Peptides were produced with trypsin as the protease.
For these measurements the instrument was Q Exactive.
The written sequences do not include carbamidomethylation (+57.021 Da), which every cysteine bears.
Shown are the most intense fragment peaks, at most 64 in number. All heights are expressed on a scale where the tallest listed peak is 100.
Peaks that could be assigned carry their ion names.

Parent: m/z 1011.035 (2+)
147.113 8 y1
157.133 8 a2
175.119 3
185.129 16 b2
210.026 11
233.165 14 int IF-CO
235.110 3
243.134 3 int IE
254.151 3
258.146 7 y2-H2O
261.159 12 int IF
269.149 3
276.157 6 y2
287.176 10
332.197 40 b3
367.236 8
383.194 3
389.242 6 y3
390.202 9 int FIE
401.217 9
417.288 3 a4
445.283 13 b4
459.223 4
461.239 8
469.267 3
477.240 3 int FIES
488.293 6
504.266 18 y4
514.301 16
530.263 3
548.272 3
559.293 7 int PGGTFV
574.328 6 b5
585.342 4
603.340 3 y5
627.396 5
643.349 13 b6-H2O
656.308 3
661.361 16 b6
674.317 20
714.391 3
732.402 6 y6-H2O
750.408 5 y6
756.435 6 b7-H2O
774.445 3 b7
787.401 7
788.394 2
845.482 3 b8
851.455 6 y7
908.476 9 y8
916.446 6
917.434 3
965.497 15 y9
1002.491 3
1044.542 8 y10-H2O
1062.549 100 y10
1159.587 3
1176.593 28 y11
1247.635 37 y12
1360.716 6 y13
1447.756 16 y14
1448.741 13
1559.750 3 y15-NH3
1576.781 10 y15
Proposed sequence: AIFIESLANPGGTFVDIEK
Probability: 99%
Modifications: none
Matched intensity: 74%
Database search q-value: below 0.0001
Observed mass: 2020.055 Da
Order not shown by the fragments: A1-I2